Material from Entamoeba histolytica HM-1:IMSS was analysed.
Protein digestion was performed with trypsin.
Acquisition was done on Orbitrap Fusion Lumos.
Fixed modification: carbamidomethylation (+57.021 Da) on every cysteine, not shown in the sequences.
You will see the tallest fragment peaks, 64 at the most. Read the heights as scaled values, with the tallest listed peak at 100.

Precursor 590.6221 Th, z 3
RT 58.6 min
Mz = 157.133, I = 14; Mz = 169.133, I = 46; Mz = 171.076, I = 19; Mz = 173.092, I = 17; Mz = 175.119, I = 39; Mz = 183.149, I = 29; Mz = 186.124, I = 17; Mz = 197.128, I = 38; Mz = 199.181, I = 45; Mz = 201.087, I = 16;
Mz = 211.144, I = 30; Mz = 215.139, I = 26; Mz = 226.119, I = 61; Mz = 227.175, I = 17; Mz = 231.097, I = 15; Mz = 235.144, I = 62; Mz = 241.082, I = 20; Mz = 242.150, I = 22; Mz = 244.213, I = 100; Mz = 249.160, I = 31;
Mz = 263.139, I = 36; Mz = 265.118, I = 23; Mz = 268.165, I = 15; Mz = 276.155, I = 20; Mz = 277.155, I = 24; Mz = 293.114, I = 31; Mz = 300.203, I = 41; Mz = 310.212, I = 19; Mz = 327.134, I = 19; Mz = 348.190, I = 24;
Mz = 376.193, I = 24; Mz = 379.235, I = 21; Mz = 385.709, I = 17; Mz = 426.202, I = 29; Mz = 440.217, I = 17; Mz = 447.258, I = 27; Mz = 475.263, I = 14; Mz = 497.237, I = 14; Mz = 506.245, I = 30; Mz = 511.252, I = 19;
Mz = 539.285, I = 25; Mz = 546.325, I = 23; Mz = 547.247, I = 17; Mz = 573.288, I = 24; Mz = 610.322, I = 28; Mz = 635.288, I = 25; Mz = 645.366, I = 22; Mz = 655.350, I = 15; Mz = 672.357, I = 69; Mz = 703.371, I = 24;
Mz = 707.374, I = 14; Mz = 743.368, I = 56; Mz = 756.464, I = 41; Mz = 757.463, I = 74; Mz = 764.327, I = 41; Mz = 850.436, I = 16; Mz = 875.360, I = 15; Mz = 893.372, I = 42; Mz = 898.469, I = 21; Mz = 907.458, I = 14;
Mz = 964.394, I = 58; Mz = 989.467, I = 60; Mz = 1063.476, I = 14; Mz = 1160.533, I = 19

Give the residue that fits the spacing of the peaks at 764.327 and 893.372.
It works out to 129.045, which fits glutamate (E) (residue mass 129.043).

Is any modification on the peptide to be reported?
None to report.

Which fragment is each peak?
{"y(2)": 276.155, "y(4)": 506.245, "y(5)": 635.288, "y(6)": 764.327, "y(7)": 893.372, "y(9)": 1063.476, "y(10)": 1160.533, "b(2)": 263.139, "b(3)": 426.202, "b(4)": 539.285, "b(5)": 610.322, "b(6)": 707.374, "y(7)-H2O": 875.360, "a(2)": 235.144, "internal APV": 268.165, "internal YYI": 440.217, "internal YYIA": 511.252}

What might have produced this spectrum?
#1 VYYIAPVAEEETEEK	almost certain
Apparently also in the isolation window: GHHIAGVPQIPLVVNSK, 3+, precursor 589.34. Ions: y(3) 348.190, y(4) 447.258, y(5) 546.325, b(6) 573.288, b(7) 672.357, y(7) 756.464